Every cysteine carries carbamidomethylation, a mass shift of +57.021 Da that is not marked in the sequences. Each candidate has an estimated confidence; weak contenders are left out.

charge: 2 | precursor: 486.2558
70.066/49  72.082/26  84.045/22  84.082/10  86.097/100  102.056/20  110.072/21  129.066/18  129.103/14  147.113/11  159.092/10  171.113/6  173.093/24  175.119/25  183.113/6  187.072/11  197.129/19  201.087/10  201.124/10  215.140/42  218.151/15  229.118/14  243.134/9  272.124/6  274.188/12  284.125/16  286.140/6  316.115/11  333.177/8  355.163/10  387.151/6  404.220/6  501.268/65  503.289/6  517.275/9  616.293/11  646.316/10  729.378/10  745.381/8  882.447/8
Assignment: EILDPADAK (99%)
Modifications: none | Elemental formula: C42H70N10O16 | Matched intensity: 65% | From protein: Betaine aldehyde dehydrogenase (gbsA2, A0ABY3Z0N0) | Organism: Streptomyces rimosus | Measured neutral mass: 970.497 Da | Stretches of unproven order: E1-I2
Fragment matches:
70.066/49(imm P)  72.082/26(?)  84.045/22(imm E-H2O)  84.082/10(imm K-NH3)  86.097/100(imm L/I)  102.056/20(a1)  110.072/21(?)  129.066/18(?)  129.103/14(y1-H2O)  147.113/11(y1)  159.092/10(?)  171.113/6(?)  173.093/24(?)  175.119/25(?)  183.113/6(?)  187.072/11(int AD)  197.129/19(?)  201.087/10(?)  201.124/10(y2-NH3)  215.140/42(a2)  218.151/15(y2)  229.118/14(int LD)  243.134/9(b2)  272.124/6(?)  274.188/12(?)  284.125/16(int DPA)  286.140/6(?)  316.115/11(?)  333.177/8(y3)  355.163/10(int PADA)  387.151/6(?)  404.220/6(y4)  501.268/65(y5)  503.289/6(?)  517.275/9(?)  616.293/11(y6)  646.316/10(?)  729.378/10(y7)  745.381/8(?)  882.447/8(?)

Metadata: The sample is from Streptomyces rimosus subsp. rimosus. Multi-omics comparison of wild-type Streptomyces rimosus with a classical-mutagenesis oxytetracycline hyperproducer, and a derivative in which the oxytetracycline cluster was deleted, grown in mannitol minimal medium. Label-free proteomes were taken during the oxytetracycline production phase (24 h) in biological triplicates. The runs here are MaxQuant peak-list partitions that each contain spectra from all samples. Conditions of this sample: material: cells. The peptides result from digestion with trypsin. The mass spectrometer was Q Exactive HF. Fragments with a clear isotope pattern were recalculated as singly charged ions.